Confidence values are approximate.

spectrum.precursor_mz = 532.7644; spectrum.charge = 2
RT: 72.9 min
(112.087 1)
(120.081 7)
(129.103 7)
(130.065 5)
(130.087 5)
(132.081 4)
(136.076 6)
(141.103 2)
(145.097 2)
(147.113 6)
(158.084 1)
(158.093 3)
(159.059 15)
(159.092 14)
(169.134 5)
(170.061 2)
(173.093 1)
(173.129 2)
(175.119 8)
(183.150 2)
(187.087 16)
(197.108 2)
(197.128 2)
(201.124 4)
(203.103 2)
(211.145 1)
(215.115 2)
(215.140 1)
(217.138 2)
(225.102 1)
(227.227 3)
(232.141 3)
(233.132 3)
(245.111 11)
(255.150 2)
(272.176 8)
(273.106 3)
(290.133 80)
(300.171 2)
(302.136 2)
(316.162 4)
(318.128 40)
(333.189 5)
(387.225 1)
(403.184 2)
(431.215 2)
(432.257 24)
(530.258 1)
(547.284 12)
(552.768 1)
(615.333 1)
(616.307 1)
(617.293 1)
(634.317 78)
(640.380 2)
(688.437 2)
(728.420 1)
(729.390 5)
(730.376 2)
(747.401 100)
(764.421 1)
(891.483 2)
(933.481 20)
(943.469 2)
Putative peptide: MWISDVTGR
ID confidence: confident
Close rivals: none
Elemental formula: C46H73N13O14S
Calculated monoisotopic mass: 1063.5121 Da
Mass error: +2.0 ppm
Explained intensity: 76%
Backbone bonds with an ion: 8 of 8
Protein: Calponin (cnn1b, A0A0R4IGU0)
Taxon: Danio rerio
Neutral mass: 1063.514 Da
Fragment assignments:
mz,ion
747.401,y7
290.133,a2
634.317,y6
318.128,b2
432.257,y4
933.481,y8
159.092,W immonium
547.284,y5
175.119,y1
272.176,internal WI-CO
333.189,y3
729.390,y7-H2O
316.162,y3-NH3
201.124,internal IS
158.093,y1-NH3
232.141,y2
730.376,y7-NH3
403.184,internal SDVT
215.115,y2-NH3
302.136,internal SDV
300.171,internal WI
431.215,b3
173.129,internal IS-CO
112.087,R-NH3 immonium
617.293,y6-NH3
616.307,y6-H2O
530.258,y5-NH3

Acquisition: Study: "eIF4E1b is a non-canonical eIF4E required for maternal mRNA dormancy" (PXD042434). Sample source (organism): Danio rerio. The protease used was trypsin. Method used for fragmentation: HCD.